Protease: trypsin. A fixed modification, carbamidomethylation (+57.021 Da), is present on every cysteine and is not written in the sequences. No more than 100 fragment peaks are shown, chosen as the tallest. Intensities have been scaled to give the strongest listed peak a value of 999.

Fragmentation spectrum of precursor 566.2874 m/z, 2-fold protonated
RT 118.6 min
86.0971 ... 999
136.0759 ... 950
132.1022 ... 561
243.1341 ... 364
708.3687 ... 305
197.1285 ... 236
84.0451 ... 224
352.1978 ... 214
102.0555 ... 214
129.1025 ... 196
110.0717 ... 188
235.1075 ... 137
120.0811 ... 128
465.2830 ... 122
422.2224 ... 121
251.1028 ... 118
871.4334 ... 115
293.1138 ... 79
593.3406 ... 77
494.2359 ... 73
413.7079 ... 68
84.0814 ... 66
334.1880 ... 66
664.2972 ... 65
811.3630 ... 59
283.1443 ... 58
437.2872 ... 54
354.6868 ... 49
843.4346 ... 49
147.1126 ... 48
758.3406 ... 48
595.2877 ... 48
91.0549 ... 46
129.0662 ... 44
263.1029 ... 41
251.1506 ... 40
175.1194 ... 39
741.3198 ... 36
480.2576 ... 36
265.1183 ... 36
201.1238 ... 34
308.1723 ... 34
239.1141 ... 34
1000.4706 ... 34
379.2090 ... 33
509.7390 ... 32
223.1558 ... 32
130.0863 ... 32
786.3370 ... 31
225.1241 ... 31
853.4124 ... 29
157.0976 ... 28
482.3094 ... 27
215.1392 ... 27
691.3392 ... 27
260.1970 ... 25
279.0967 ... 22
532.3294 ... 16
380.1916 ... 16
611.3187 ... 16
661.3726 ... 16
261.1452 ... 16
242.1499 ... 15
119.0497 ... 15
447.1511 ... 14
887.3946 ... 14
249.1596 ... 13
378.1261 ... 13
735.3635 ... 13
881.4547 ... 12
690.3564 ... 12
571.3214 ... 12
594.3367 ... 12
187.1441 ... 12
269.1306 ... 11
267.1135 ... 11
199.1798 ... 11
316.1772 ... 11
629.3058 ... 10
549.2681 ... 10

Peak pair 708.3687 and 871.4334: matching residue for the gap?
Gap of 163.0647 observed, consistent with residue mass 163.0633 for tyrosine (Y).

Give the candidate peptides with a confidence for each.
ITHLQDYEI
Probability: 0.99

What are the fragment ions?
[(132.1022, "y1"), (261.1452, "y2"), (215.1392, "b2"), (352.1978, "b3"), (465.2830, "b4"), (593.3406, "b5"), (708.3687, "b6"), (354.6868, "b6++"), (871.4334, "b7"), (1000.4706, "b8"), (243.1341, "y2-H2O"), (197.1285, "b2-H2O"), (334.1880, "b3-H2O"), (690.3564, "b6-H2O"), (691.3392, "b6-NH3"), (853.4124, "b7-H2O"), (187.1441, "a2"), (437.2872, "a4"), (843.4346, "a7"), (223.1558, "int HL-CO"), (239.1141, "int TH"), (242.1499, "int LQ"), (251.1028, "int DY-CO"), (251.1506, "int HL"), (265.1183, "int YE-CO"), (279.0967, "int DY"), (293.1138, "int YE"), (379.2090, "int HLQ"), (480.2576, "int THLQ"), (494.2359, "int HLQD"), (84.0451, "immonium E-H2O"), (86.0971, "immonium L/I"), (102.0555, "immonium E"), (110.0717, "immonium H"), (136.0759, "immonium Y")]

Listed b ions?
b2, b3, b4, b5, b6, b7 and b8.

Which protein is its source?
Thiamine biosynthesis protein ThiF (C2R92_07400, A0A2T6SLM7, Helicobacter pylori), residues 247 to 255 (not unique: other genes encoding it, 36).

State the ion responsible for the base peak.
The peak at m/z 86.0971 is the ion immonium L/I, which here means the immonium ion of leucine or isoleucine.